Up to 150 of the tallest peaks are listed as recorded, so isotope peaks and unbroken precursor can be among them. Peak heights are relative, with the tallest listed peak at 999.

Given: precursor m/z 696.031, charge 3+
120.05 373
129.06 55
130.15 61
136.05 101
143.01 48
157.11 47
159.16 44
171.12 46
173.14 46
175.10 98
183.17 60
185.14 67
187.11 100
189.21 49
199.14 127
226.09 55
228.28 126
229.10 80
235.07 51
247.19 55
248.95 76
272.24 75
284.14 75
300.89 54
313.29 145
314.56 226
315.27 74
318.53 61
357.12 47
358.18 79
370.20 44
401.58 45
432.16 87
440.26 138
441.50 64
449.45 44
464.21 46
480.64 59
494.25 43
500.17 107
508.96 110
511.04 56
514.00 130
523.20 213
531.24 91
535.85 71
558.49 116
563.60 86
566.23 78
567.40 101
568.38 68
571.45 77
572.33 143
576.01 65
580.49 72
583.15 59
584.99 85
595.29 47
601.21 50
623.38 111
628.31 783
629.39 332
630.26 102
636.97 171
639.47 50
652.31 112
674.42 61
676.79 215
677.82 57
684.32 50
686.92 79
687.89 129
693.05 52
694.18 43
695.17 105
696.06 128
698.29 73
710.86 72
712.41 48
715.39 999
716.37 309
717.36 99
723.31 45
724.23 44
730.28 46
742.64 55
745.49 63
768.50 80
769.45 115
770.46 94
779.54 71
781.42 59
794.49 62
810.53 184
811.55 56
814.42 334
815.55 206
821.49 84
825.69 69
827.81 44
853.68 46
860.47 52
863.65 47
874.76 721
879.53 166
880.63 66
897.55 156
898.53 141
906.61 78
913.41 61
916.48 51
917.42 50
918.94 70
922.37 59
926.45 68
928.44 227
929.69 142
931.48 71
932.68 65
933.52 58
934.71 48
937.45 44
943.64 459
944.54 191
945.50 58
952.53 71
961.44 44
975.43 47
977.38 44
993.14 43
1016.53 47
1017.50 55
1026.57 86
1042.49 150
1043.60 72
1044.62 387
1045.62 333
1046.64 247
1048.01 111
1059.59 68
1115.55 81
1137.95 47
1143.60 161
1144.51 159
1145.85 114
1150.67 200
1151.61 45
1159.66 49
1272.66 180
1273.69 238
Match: RPLSIQDSFVEVSPVC[Carbamidomethyl]PR
Chance of being right: 0.99
Chemical formula: C91H148N26O28S; Explained intensity: 40%; Cleavages seen: 13 of 17; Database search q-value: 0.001; Protein match: Semaphorin-4B (SEMA4B, Q9NPR2); Taxon: Homo sapiens; Neutral mass: 2085.071 Da; Stretches of unproven order: R1-L3, S4-I5, Q6-D7
Peak labels: 120.05 = Imm-F | 157.11 = y1-H2O | 175.10 = y1 | 272.24 = y2 | 432.16 = y3 | 514.00 = b9-H2O++ | 531.24 = y4 | 567.40 = b5 | 572.33 = b10++ | 595.29 = y10++ | 628.31 = y5 | 629.39 = y5 iso1 | 636.97 = b11++ | 715.39 = y6 | 716.37 = y6 iso1 | 769.45 = b14-H2O++ | 810.53 = b7 | 811.55 = b7 iso1 | 814.42 = y7 | 815.55 = y7 iso1 | 860.47 = y15++ | 879.53 = b8-H2O | 880.63 = b8-H2O iso1 | 897.55 = b8 | 926.45 = y8-NH3 | 943.64 = y8 | 944.54 = y8 iso1 | 1026.57 = b9-H2O | 1042.49 = y9 | 1043.60 = y9 iso1 | 1044.62 = b9 | 1143.60 = b10 | 1272.66 = b11

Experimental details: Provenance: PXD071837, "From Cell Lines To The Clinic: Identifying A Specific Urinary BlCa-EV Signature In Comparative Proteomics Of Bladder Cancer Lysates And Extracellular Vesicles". Sample origin: Homo sapiens. Proteolysis: trypsin. Instrument: Orbitrap Eclipse; fragmentation: HCD. Fragments were measured at unit resolution, so match them within 0.5 m/z.